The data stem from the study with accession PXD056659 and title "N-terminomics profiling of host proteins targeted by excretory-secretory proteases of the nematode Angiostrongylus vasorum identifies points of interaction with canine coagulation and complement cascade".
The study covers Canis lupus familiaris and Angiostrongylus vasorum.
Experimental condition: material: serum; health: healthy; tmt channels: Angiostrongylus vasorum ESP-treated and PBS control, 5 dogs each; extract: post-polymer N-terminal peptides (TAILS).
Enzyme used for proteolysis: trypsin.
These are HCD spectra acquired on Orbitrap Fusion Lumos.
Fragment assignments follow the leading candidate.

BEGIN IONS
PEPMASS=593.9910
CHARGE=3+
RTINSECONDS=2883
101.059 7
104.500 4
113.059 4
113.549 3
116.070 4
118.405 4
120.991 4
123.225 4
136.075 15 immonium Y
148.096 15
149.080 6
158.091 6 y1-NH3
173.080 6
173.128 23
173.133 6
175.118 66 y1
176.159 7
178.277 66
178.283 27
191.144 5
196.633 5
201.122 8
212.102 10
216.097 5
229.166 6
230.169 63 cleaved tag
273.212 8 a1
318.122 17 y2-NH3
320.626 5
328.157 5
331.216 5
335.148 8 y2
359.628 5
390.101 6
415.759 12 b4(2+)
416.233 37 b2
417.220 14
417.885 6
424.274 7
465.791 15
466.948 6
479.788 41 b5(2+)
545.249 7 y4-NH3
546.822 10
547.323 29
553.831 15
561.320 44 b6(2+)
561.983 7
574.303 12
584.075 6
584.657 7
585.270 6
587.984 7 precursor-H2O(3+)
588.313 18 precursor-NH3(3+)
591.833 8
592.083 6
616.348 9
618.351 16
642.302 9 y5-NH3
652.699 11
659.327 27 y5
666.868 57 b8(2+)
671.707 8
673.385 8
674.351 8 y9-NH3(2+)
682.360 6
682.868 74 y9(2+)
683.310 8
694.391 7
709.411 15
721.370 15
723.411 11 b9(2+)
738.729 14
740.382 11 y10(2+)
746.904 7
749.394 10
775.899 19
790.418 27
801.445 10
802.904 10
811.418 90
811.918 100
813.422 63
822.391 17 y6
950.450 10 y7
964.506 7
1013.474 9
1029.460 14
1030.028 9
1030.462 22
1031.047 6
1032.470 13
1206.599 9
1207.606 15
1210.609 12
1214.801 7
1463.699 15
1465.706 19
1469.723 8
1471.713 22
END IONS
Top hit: [+229.1629]-ADGK[+229.1629]QYPNLC[+57.0215]R 0.99
Precursor mass error: +0.5 ppm | Intensity explained: 35% | Cleavages seen: 8 of 10 | Protein: Lactotransferrin (LTF, A0A8C0T396) | Peptide ends: one end was not made by the enzyme